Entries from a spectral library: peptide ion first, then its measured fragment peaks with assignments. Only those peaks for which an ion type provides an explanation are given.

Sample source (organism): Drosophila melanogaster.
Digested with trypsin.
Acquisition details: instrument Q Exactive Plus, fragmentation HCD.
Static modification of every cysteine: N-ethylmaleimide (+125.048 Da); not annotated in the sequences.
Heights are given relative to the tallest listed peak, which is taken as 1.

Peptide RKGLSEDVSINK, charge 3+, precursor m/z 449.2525
102.056|0.164 "immonium E"
112.087|0.110 "immonium R-NH3"
129.102|1.000 "y1-H2O"
130.086|0.302 "y1-NH3"
147.113|0.577 "y1"
244.130|0.172 "y2-NH3"
261.156|0.522 "y2"
327.190|0.102 "b6-H2O(2+)"
336.196|0.139 "b6(2+)"
374.241|0.106 "y3"
393.709|0.780 "b7(2+)"
427.315|0.153 "a4"
443.247|0.320 "b8(2+)"
455.308|0.223 "b4"
461.272|0.808 "y4"
477.756|0.145 "b9-H2O(2+)"
486.759|0.258 "b9(2+)"
560.340|0.291 "y5"
671.386|0.113 "b6"
675.367|0.404 "y6"
786.410|0.294 "b7"
891.439|0.107 "y8"
954.505|0.180 "b9-H2O"
972.516|0.114 "b9"
Conf.: 0.99

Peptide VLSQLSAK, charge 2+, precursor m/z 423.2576
60.045|0.029 "immonium S"
72.082|1.000 "immonium V"
84.045|0.058 "immonium Q-NH3"
84.081|0.163 "immonium K-NH3"
86.097|0.974 "immonium L/I"
101.072|0.076 "immonium Q"
129.102|0.246 "y1-H2O"
130.087|0.049 "y1-NH3"
147.113|0.109 "y1"
185.165|0.854 "a2"
201.124|0.124 "y2-NH3"
213.160|0.257 "b2"
216.098|0.043 "int(SQ)"
218.150|0.033 "y2"
305.182|0.107 "y3"
329.182|0.032 "int(LSQ)"
364.719|0.023 "y7-H2O(2+)"
414.252|0.040 "p-H2O(2+)"
416.214|0.036 "int(SQLS)"
418.267|0.058 "y4"
546.325|0.027 "y5"
615.347|0.029 "y6-H2O"
633.357|0.637 "y6"
728.430|0.026 "y7-H2O"
746.441|0.154 "y7"
Conf.: 0.99

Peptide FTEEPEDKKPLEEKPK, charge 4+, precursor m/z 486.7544
147.113|0.060 "y1"
203.103|0.336 "int(TE-CO)"
213.087|0.167 "int(TE-H2O)"
221.129|0.505 "a2"
226.155|0.086 "y2-H2O"
227.103|0.076 "int(EP)"
231.098|0.608 "int(TE)"
231.113|0.067 "b2-H2O"
241.082|0.176 "int(EE-H2O)"
244.166|0.204 "y2"
249.123|0.210 "b2"
259.092|0.151 "int(EE)"
342.130|0.193 "int(PED)"
360.139|0.145 "int(TEE)"
372.261|0.044 "y3"
404.572|0.046 "y10(3+)"
420.745|0.167 "y7(2+)"
470.225|0.117 "int(PEDK)"
479.937|0.708 "y12(3+)"
482.252|0.121 "p-H2O(4+)"
482.504|0.071 "p-H2O(4+) isotope"
501.303|0.080 "y4"
548.841|0.134 "y9(2+)"
565.965|0.139 "y14(3+)"
598.320|0.155 "int(PEDKK)"
599.648|0.433 "y15(3+)"
606.354|0.137 "y10(2+)"
630.346|0.110 "y5"
661.870|0.051 "y11-H2O(2+)"
670.875|0.077 "y11(2+)"
710.398|0.141 "y12-H2O(2+)"
719.401|1.000 "y12(2+)"
774.917|0.198 "y13-H2O(2+)"
783.922|0.229 "y13(2+)"
840.484|0.285 "y7"
848.445|0.045 "y14(2+)"
968.579|0.066 "y8"
Conf.: 0.99

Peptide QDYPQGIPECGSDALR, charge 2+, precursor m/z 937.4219
136.076|0.070 "immonium Y"
175.119|0.034 "y1"
216.098|0.013 "a2"
226.082|0.040 "b2-H2O"
226.119|0.108 "int(PQ)"
227.066|0.019 "b2-NH3"
244.093|0.131 "b2"
283.140|0.090 "int(PQG)"
299.171|0.011 "int(QGI)"
359.240|0.059 "y3"
379.162|0.016 "a3"
389.145|0.038 "b3-H2O"
389.182|0.013 "int(YPQ)"
390.130|0.017 "b3-NH3"
396.224|0.123 "int(PQGI)"
407.156|0.135 "b3"
446.204|0.013 "int(YPQG)"
504.209|0.026 "b4"
536.740|0.013 "y9(2+)"
615.242|0.021 "b5-NH3"
618.321|0.022 "y6"
671.277|0.015 "b6-H2O"
672.263|0.105 "b6-NH3"
689.288|0.021 "b6"
725.835|0.021 "y13-NH3(2+)"
734.349|0.158 "y13(2+)"
774.378|0.031 "a7"
784.360|0.027 "b7-H2O"
785.354|0.022 "b7-NH3"
802.373|0.087 "b7"
815.881|0.066 "y14(2+)"
846.377|0.040 "y7"
928.417|0.132 "p-H2O(2+)"
1072.473|1.000 "y9"
1185.554|0.048 "y10"
1242.579|0.147 "y11"
1353.614|0.014 "y12-NH3"
1370.641|0.026 "y12"
1467.689|0.263 "y13"
1630.754|0.016 "y14"
Conf.: 0.99